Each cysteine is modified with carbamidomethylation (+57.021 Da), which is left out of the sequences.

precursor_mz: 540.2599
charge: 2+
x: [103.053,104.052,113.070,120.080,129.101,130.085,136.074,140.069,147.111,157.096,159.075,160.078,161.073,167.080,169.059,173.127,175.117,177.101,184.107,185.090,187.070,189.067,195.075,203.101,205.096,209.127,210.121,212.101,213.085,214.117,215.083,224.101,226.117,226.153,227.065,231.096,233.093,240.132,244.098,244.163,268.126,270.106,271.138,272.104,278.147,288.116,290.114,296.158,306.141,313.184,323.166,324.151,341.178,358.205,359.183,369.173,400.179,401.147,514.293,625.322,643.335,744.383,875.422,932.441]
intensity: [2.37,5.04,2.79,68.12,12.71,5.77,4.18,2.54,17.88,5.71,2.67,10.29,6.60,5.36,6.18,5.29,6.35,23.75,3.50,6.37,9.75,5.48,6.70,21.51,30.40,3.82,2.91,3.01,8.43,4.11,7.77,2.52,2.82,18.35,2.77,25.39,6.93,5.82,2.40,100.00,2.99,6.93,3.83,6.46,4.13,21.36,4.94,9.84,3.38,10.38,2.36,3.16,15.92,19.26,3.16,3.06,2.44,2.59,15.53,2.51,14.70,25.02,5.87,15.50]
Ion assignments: {"y1": 147.11, "y2": 244.16, "y3": 358.21, "y5": 514.29, "y6": 643.34, "y7": 744.38, "y8": 875.42, "y9": 932.44, "b2": 205.10, "y1-H2O": 129.10, "y1-NH3": 130.09, "y2-H2O": 226.15, "y3-NH3": 341.18, "y6-H2O": 625.32, "a2": 177.10, "internal GV": 157.10, "internal EG-CO": 159.08, "internal GM-CO": 161.07, "internal EG-H2O": 169.06, "internal NP-CO": 184.11, "internal EG": 187.07, "internal GM": 189.07, "internal TE-CO": 203.10, "internal NP": 212.10, "internal TE-H2O": 213.09, "internal VN": 214.12, "internal MT-H2O": 215.08, "internal TE": 231.10, "internal MT": 233.09, "internal TEG-H2O": 270.11, "internal GVN": 271.14, "internal GMT-H2O": 272.10, "internal TEG": 288.12, "internal GMT": 290.11, "internal EGVN": 400.18, "imm. M": 104.05, "imm. F": 120.08}
Best candidate: FGMTEGVNPK
Confidence in the match: very strong
Calculated mass: 1078.5117 Da
Explained intensity: 82%
Backbone bonds with an ion: 8 of 9
Measured neutral mass: 1078.505 Da
Order taken from the database: G6-V7

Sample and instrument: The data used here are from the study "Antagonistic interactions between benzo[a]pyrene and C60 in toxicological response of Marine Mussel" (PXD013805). The sample is from Mytilus galloprovincialis. Experimental condition: material: digestive gland. Proteolysis was carried out with trypsin. Measured on LTQ Orbitrap Velos.